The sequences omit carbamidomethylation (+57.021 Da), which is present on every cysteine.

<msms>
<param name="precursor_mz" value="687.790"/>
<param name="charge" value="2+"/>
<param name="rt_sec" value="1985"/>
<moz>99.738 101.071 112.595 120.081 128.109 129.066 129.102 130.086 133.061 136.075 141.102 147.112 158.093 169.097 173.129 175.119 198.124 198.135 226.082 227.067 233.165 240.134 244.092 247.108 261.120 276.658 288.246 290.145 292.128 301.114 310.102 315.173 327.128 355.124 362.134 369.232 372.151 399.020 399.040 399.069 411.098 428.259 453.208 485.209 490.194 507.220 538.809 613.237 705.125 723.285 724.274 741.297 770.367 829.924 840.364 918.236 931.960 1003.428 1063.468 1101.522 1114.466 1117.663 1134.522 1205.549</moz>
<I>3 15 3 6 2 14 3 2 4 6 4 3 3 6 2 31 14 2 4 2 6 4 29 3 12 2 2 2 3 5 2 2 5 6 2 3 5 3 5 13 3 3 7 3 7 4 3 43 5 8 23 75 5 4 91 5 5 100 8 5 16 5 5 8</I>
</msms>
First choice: AGDQYVQCYDR
Estimated confidence: high
Elemental formula: C57H83N17O21S; Theoretical neutral mass: 1373.5670 Da; Explained intensity: 71%; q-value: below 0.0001; Source protein: acetate--CoA ligase (G4VI74); Organism: Schistosoma mansoni; Measured neutral mass: 1373.565 Da
Peak identities: 101.071 (a2+); 129.066 (b2+); 136.075 (imm. Y); 158.093 (y1-NH3+); 175.119 (y1+); 226.082 (b3-H2O+); 244.092 (b3+); 290.145 (y2+); 292.128 (int QY); 301.114 (int GDQ); 355.124 (b4-NH3+); 372.151 (b4+); 453.208 (y3+); 613.237 (y4+); 723.285 (y5-H2O+); 724.274 (y5-NH3+); 741.297 (y5+); 840.364 (y6+); 1003.428 (y7+); 1114.466 (y8-NH3+)

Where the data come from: Organism of origin: Schistosoma mansoni. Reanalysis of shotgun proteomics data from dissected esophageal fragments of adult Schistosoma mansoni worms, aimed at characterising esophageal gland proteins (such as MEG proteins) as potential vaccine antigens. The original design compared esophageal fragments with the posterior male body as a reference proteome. The sample: material: esophageal fragment of adult worm; time: adult, 45 days after mouse infection. Proteins were proteolysed with trypsin. Data acquired on Q Exactive HF.